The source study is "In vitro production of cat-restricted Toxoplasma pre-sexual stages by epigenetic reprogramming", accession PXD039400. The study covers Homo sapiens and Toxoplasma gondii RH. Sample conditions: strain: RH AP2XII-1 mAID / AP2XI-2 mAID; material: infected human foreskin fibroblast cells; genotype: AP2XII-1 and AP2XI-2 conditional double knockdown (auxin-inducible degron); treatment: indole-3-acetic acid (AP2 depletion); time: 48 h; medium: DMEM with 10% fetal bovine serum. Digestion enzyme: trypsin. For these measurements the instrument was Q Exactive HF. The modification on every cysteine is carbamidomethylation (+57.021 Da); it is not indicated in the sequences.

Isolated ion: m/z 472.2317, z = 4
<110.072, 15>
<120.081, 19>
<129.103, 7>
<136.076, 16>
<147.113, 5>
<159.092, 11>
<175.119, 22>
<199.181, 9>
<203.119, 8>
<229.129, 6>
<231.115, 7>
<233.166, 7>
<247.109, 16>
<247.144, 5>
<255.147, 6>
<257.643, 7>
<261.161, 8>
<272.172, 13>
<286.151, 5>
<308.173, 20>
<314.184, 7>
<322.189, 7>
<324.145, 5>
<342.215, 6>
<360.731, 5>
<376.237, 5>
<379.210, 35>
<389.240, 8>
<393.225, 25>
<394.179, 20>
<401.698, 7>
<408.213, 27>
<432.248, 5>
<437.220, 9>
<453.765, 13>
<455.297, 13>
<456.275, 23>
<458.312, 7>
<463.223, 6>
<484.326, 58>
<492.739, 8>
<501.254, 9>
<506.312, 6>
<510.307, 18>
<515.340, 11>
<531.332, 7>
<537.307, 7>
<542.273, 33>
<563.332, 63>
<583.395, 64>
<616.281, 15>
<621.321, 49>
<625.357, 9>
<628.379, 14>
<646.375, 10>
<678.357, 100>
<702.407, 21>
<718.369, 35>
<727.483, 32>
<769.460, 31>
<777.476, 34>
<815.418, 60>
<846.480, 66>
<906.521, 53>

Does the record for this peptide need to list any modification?
No.

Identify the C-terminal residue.
R, that is, arginine.

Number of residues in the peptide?
The peptide has 16 residues.

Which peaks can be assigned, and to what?
imm. H = 110.072; imm. F = 120.081; imm. Y = 136.076; imm. W = 159.092; y1 = 175.119; b3 = 308.173; y2 = 322.189; b4 = 379.210; y3 = 393.225; y7^2 = 408.213; int. AYLD = 463.223; y8-17^2 = 492.739; y8^2 = 501.254; y4 = 506.312; b5 = 542.273; y5 = 563.332; y10^2 = 616.281; y6 = 678.357; y7 = 815.418

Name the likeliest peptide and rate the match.
AVHAYLDDWHDGLAFR, probability 99%

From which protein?
Endonuclease/exonuclease/phosphatase family protein (TGVEG_243590, V4Z8P2, Toxoplasma gondii), residues 910 to 925 (shared; other genes: 1).